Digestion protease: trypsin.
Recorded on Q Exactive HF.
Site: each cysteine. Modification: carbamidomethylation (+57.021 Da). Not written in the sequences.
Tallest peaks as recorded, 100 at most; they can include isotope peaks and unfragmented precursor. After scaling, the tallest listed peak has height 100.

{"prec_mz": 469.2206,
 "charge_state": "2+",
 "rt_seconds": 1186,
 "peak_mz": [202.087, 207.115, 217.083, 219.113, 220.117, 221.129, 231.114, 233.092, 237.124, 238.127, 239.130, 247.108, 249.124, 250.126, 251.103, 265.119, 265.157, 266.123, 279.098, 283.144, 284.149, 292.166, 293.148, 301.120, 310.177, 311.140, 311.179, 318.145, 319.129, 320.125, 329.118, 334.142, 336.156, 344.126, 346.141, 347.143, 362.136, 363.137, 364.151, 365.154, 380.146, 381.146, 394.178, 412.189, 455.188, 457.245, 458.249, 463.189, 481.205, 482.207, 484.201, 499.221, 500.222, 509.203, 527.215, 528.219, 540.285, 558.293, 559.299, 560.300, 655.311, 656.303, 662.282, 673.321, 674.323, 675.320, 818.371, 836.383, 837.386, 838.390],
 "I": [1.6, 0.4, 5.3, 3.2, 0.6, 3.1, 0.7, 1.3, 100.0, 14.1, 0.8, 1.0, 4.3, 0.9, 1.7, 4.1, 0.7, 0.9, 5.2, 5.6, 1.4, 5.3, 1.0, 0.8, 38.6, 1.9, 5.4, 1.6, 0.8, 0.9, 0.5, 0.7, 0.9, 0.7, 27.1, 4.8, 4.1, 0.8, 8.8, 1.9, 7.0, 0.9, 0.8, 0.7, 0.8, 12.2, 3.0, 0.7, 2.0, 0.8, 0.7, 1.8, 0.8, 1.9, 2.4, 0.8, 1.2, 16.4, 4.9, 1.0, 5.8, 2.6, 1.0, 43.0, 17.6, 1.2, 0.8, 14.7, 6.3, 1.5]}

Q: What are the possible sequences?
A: TYDTFYK - 0.99

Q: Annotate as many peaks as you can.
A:
internal-DT	217.083
internal-TF-CO	221.129
internal-TF-H2O	231.114
a2	237.124
a2 iso1	238.127
a2 iso2	239.130
b2-H2O	247.108
internal-TF	249.124
internal-TF iso1	250.126
internal-YD-CO	251.103
b2	265.119
b2 iso1	266.123
internal-YD	279.098
internal-FY-CO	283.144
internal-FY-CO iso1	284.149
y2-H2O	292.166
y2-NH3	293.148
y2	310.177
internal-FY	311.140
y2 iso1	311.179
internal-DTF-H2O	346.141
internal-DTF-H2O iso1	347.143
b3-H2O	362.136
b3-H2O iso1	363.137
internal-DTF	364.151
internal-DTF iso1	365.154
b3	380.146
b3 iso1	381.146
internal-TFY-H2O	394.178
internal-TFY	412.189
y3	457.245
y3 iso1	458.249
internal-YDTF	527.215
internal-YDTF iso1	528.219
y4-H2O	540.285
y4	558.293
y4 iso1	559.299
y4 iso2	560.300
y5-H2O	655.311
y5	673.321
y5 iso1	674.323
y6-H2O	818.371
y6	836.383
y6 iso1	837.386
y6 iso2	838.390